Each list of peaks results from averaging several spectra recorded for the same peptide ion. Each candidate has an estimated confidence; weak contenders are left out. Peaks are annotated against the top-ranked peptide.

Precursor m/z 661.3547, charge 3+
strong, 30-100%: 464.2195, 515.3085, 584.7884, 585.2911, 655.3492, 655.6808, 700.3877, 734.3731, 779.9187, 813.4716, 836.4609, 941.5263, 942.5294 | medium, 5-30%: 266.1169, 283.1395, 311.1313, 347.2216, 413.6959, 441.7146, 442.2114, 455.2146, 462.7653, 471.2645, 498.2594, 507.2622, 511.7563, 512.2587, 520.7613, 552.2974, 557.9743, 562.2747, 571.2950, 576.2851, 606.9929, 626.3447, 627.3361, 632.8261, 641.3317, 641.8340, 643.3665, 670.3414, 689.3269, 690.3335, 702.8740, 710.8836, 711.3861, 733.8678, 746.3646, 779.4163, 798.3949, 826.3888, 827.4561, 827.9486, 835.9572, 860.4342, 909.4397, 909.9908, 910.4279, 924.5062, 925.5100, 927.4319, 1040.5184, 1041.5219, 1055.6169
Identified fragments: 347.2216: y3; 515.3085: y5; 643.3665: y6; 700.3877: y7; 813.4716: y8; 942.5294: y9; 1055.6169: y10; 711.3861: y13²⁺; 779.9187: y14²⁺; 836.4609: y15²⁺; 557.9743: y15³⁺; 909.9908: y16²⁺; 606.9929: y16³⁺; 311.1313: b2; 689.3269: b5; 826.3888: b6; 413.6959: b6²⁺; 927.4319: b7; 464.2195: b7²⁺; 1040.5184: b8; 520.7613: b8²⁺; 585.2911: b9²⁺; 641.8340: b10²⁺; 670.3414: b11²⁺; 734.3731: b12²⁺; 626.3447: y6-NH3; 924.5062: y9-H2O; 925.5100: y9-NH3; 462.7653: y9-H2O²⁺; 702.8740: y13-NH3²⁺; 827.4561: y15-H2O²⁺; 827.9486: y15-NH3²⁺; 909.4397: b7-H2O; 910.4279: b7-NH3; 455.2146: b7-H2O²⁺; 511.7563: b8-H2O²⁺; 512.2587: b8-NH3²⁺; 576.2851: b9-H2O²⁺; 632.8261: b10-H2O²⁺; 860.4342: b15-NH3²⁺; 283.1395: a2; 798.3949: a6; 655.3492: parent-H2O³⁺; 655.6808: parent-NH3³⁺; 266.1169: int. HQ
Call: YFLHQHTIQ(deam)LGQPATVK (0.99)
Modified residues: deamidation on Q9 | Molecular formula: C92H140N24O25 | Matched intensity: 78%

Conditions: The analysed material came from Zea mays. Fragmented using CID.